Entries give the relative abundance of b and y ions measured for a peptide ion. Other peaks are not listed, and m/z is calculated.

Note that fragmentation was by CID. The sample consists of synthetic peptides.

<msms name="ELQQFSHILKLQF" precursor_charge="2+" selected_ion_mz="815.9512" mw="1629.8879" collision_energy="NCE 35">
<mzs>1501.853 1465.816 1388.769 1337.758 1260.710 1224.674 1132.651 1096.579 985.583 983.495 898.551 870.410 761.492 751.430 733.412 733.352 694.888 648.408 646.320 630.859 612.840 566.829 548.793 535.324 499.251 493.295 492.251 449.779 435.709 407.229 381.250 371.193 294.145 243.134</mzs>
<intensities>1 2 14 245 62 422 134 999 294 421 152 123 124 90 647 647 120 281 84 63 82 7 27 408 38 8 18 4 2 119 12 57 99 17</intensities>
<assignment>"y12" "b12" "y11" "b11" "y10" "b10" "y9" "b9" "y8" "b8" "y7" "b7" "y6" "y12(2+)" "b12(2+)" "b6" "y11(2+)" "y5" "b5" "y10(2+)" "b10(2+)" "y9(2+)" "b9(2+)" "y4" "b4" "y8(2+)" "b8(2+)" "y7(2+)" "b7(2+)" "y3" "y6(2+)" "b3" "y2" "b2"</assignment>
</msms>

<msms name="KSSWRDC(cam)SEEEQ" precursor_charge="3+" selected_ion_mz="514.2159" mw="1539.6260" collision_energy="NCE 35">
<mzs>1265.521 1238.474 1052.395 1007.436 896.294 781.267 760.374 706.773 697.786 663.257 645.347 633.264 621.236 619.741 568.743 534.204 526.701 504.222 460.706 405.162 380.690 323.177 303.166 276.119 245.126 216.134 152.087 147.076</mzs>
<intensities>1 1 1 1 2 3 3 118 999 12 7 280 7 8 162 4 2 37 31 8 8 9 2 22 2 2 1 28</intensities>
<assignment>"b10" "y9" "y8" "b8" "y7" "y6" "b6" "y11(2+)" "b11(2+)" "y10(2+)" "b5" "b10(2+)" "y5" "y9(2+)" "b9(2+)" "y4" "y8(2+)" "b8(2+)" "b7(2+)" "y3" "b6(2+)" "b5(2+)" "b3" "y2" "b4(2+)" "b2" "b3(2+)" "y1"</assignment>
</msms>

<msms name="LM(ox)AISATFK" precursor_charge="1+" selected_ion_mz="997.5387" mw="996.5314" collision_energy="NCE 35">
<mzs>884.455 851.433 737.419 704.365 666.382 603.317 553.298 532.280 466.266 445.248 395.229 332.164 294.181</mzs>
<intensities>57 304 531 261 280 111 999 34 245 130 297 136 28</intensities>
<assignment>"y8" "b8" "y7" "b7" "y6" "b6" "y5" "b5" "y4" "b4" "y3" "b3" "y2"</assignment>
</msms>

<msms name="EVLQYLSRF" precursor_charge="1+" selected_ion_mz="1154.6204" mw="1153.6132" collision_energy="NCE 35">
<mzs>1025.578 989.541 926.509 833.440 813.425 746.408 685.367 633.324 522.303 470.261 409.219 342.202 322.187</mzs>
<intensities>801 999 88 29 79 87 101 134 52 43 31 18 2</intensities>
<assignment>"y8" "b8" "y7" "b7" "y6" "b6" "y5" "b5" "y4" "b4" "y3" "b3" "y2"</assignment>
</msms>

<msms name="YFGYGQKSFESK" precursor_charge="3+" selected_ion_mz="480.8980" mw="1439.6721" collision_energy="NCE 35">
<mzs>1078.499 931.431 910.463 844.399 725.383 716.304 647.791 639.312 604.275 597.288 588.245 565.777 539.753 537.267 531.224 510.256 466.219 455.735 427.224 368.160 363.195 363.187 311.139 299.148 234.145 147.113</mzs>
<intensities>1 1 3 2 4 11 9 412 32 23 3 999 14 46 11 6 57 50 5 19 12 12 174 5 91 5</intensities>
<assignment>"b9" "b8" "y8" "b7" "y6" "b6" "b11(2+)" "y11(2+)" "b10(2+)" "y5" "b5" "y10(2+)" "b9(2+)" "y9(2+)" "b4" "y4" "b8(2+)" "y8(2+)" "y7(2+)" "b3" "y6(2+)" "y3" "b2" "y5(2+)" "y2" "y1"</assignment>
</msms>

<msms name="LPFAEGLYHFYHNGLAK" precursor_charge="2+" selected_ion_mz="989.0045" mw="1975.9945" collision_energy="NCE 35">
<mzs>1830.896 1766.865 1759.859 1646.775 1619.797 1589.754 1548.759 1475.711 1419.717 1362.695 1338.652 1249.611 1175.588 1086.548 1028.520 949.489 932.462 915.952 891.461 883.936 880.433 823.891 810.402 802.421 795.380 774.883 738.359 728.398 710.362 681.851 639.357 625.309 615.314 588.298 558.292 543.778 502.298 475.248 429.250 388.255 358.213 331.234</mzs>
<intensities>12 125 100 59 205 171 161 334 608 157 462 835 401 999 302 512 590 956 224 402 785 444 413 372 121 109 70 146 185 28 243 16 134 8 132 21 139 9 39 43 11 25</intensities>
<assignment>"b16" "y15" "b15" "b14" "y14" "b13" "y13" "b12" "y12" "y11" "b11" "y10" "b10" "y9" "b9" "y8" "y16(2+)" "b16(2+)" "b8" "y15(2+)" "b15(2+)" "b14(2+)" "y14(2+)" "y7" "b13(2+)" "y13(2+)" "b12(2+)" "b7" "y12(2+)" "y11(2+)" "y6" "y10(2+)" "b6" "b10(2+)" "b5" "y9(2+)" "y5" "y8(2+)" "b4" "y4" "b3" "y3"</assignment>
</msms>

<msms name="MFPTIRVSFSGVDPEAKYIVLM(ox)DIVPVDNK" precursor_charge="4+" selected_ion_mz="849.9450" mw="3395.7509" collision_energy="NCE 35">
<mzs>1663.815 1559.828 1534.819 1534.772 1461.761 1460.778 1437.719 1413.234 1371.755 1363.700 1322.693 1307.158 1276.651 1258.671 1249.645 1223.624 1176.127 1166.603 1159.603 1159.601 1119.585 1116.085 1089.244 1087.574 1079.571 1070.051 1046.519 1040.221 1038.040 1013.509 980.527 974.843 936.493 932.502 932.000 931.977 909.469 899.483 884.459 871.775 867.930 867.479 833.432 832.411 831.960 822.426 784.456 784.420 773.403 767.913 767.890 746.726 746.402 744.392 719.363 692.362 686.381 671.372 654.020 629.839 612.316 590.301 583.805 580.305 578.655 572.304 554.976 540.289 477.217 475.251 450.245 423.239 392.732 376.183 376.169 373.705 336.190 279.116 261.156</mzs>
<intensities>4 3 7 7 6 3 53 31 19 94 22 67 24 28 49 33 92 45 117 117 361 51 82 74 84 138 230 738 182 136 168 102 102 125 109 109 615 220 32 349 74 74 274 433 306 159 285 285 100 103 103 139 139 83 201 110 26 379 144 29 49 64 36 141 9 999 91 27 30 50 5 18 2 93 93 20 11 34 45</intensities>
<assignment>"b15" "y28(2+)" "y13" "b14" "b26(2+)" "y26(2+)" "b13" "b25(2+)" "y12" "b24(2+)" "b12" "b23(2+)" "y23(2+)" "y11" "b22(2+)" "b11" "b21(2+)" "b10" "y10" "y21(2+)" "b20(2+)" "y20(2+)" "y29(3+)" "y19(2+)" "b9" "b19(2+)" "y9" "y28(3+)" "y18(2+)" "b18(2+)" "y17(2+)" "b26(3+)" "y25(3+)" "b8" "y16(2+)" "b17(2+)" "b24(3+)" "y8" "y24(3+)" "b23(3+)" "b16(2+)" "y15(2+)" "b22(3+)" "b15(2+)" "y14(2+)" "y22(3+)" "y7" "b21(3+)" "y21(3+)" "y13(2+)" "b14(2+)" "b20(3+)" "b6" "y20(3+)" "b13(2+)" "y18(3+)" "y12(2+)" "y6" "y17(3+)" "y11(2+)" "b11(2+)" "b5" "b10(2+)" "y10(2+)" "y15(3+)" "y5" "y14(3+)" "b9(2+)" "b4" "y4" "y8(2+)" "b7(2+)" "y7(2+)" "y3" "b3" "b6(2+)" "y6(2+)" "b2" "y2"</assignment>
</msms>

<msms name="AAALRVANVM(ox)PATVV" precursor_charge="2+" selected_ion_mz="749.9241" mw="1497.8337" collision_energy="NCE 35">
<mzs>1427.804 1381.762 1285.730 1282.694 1181.646 1172.646 1110.609 1016.544 1013.556 917.476 866.521 846.439 767.452 732.396 714.406 691.385 678.887 653.409 643.368 641.850 633.328 591.327 582.372 555.808 507.282 486.292 483.304 433.764 389.239 384.230 327.208 327.203 318.202 217.155 214.119</mzs>
<intensities>1 1 2 55 112 10 2 28 889 28 785 162 77 80 3 324 11 277 25 511 999 99 61 7 15 454 32 5 8 2 4 4 24 4 2</intensities>
<assignment>"y14" "b14" "y12" "b13" "b12" "y11" "b11" "y10" "b10" "y9" "b9" "y8" "b8" "y7" "y14(2+)" "b14(2+)" "y13(2+)" "b7" "y12(2+)" "b13(2+)" "y6" "b12(2+)" "b6" "b11(2+)" "b10(2+)" "y5" "b5" "b9(2+)" "y4" "b8(2+)" "b7(2+)" "b4" "y3" "y2" "b3"</assignment>
</msms>

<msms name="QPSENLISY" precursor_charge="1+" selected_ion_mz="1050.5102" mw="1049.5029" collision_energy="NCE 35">
<mzs>922.452 869.436 825.399 782.404 738.367 669.320 609.324 556.236 495.281 442.193 382.197 313.151</mzs>
<intensities>79 745 76 999 312 270 97 57 91 54 5 117</intensities>
<assignment>"y8" "b8" "y7" "b7" "y6" "b6" "y5" "b5" "y4" "b4" "y3" "b3"</assignment>
</msms>